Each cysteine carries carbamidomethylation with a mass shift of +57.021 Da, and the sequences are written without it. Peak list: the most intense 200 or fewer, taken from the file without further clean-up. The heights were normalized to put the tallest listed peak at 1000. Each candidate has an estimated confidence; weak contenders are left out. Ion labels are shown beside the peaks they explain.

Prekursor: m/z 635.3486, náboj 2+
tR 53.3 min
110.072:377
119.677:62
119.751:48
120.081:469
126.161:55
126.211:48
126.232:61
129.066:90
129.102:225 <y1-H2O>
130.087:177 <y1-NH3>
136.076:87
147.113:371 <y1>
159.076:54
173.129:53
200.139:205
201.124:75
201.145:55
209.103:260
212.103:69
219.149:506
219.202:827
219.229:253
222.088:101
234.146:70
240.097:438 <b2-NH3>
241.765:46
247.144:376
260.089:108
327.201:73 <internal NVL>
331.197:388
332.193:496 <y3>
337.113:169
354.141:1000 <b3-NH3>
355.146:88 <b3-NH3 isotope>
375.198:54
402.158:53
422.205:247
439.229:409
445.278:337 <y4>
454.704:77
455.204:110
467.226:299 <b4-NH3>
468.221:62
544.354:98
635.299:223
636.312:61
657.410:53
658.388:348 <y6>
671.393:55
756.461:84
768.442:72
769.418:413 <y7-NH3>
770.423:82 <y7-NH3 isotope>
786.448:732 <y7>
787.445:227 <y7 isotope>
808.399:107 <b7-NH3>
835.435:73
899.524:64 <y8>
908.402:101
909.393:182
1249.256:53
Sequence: QQNIQNVLGQK
P(correct): 0.99
Modifications: none; Formula: C53H92N18O18; Theoretical neutral mass: 1268.6837 Da; Backbone bonds with an ion: 6 of 10; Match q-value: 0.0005; Taxon: Drosophila melanogaster; Neutral mass: 1268.683 Da; Order taken from the database: Q1-N3, N6-V7, G9-Q10

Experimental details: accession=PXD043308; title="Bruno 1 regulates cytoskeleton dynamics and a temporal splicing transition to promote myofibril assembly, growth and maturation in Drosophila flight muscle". The sample was prepared from Drosophila melanogaster. Conditions of this sample: material: flight muscle. Proteolytic enzyme: trypsin. Recorded with HCD fragmentation (instrument: Q Exactive HF).